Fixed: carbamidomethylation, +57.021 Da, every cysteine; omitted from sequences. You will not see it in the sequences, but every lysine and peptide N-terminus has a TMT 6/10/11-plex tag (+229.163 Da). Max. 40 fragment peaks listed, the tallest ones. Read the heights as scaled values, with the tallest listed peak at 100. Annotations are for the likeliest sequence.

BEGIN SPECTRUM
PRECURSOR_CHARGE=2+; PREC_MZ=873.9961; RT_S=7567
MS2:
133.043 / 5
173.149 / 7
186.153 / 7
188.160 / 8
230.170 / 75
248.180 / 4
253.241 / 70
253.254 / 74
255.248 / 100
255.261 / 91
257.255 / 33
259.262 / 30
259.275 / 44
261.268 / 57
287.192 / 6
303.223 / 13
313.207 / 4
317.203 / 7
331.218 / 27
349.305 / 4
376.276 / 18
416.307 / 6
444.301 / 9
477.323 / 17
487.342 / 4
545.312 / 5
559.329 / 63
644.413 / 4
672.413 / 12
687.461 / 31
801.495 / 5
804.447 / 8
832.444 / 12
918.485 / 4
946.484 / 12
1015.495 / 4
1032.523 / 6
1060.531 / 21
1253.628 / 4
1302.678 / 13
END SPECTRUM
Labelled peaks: 376.276: y1 +K, 477.323: y2 +T, 687.461: y4 +PL, 801.495: y5 +N, 331.218: b1 +T, 444.301: b2 +I, 559.329: b3 +D, 672.413: b4 +L, 832.444: b5 +C, 946.484: b6 +N, 1060.531: b7 +N, 303.223: a1, 416.307: a2, 644.413: a4, 804.447: a5, 918.485: a6, 133.043: imm(C(cam)), 230.170: intact tag
Candidates: {"TIDLCNNPLTK": "firm, 99%"}
Theoretical neutral mass: 1745.9752 Da
Error: +1.4 ppm
Bond coverage: 9 of 10
Protein match: UDP-glucose:glycoprotein glucosyltransferase (MGAL_10B055210, A0A8B6CDP2)
Protein positions: 1458-1468
Taxon: Mytilus galloprovincialis
Neutral mass: 1745.978 Da

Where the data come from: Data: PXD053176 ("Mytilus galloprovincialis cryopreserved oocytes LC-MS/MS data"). Sample source (organism): Mytilus galloprovincialis. Sample details: material: oocytes; multiplexed conditions: seawater control, DMSO 1.5 M, ethylene glycol 1.5 M, each cryoprotectant with flash freezing or monitored slow freezing; fraction: 6. The sample was digested using trypsin. The experiment used LTQ Orbitrap Elite as its mass spectrometer.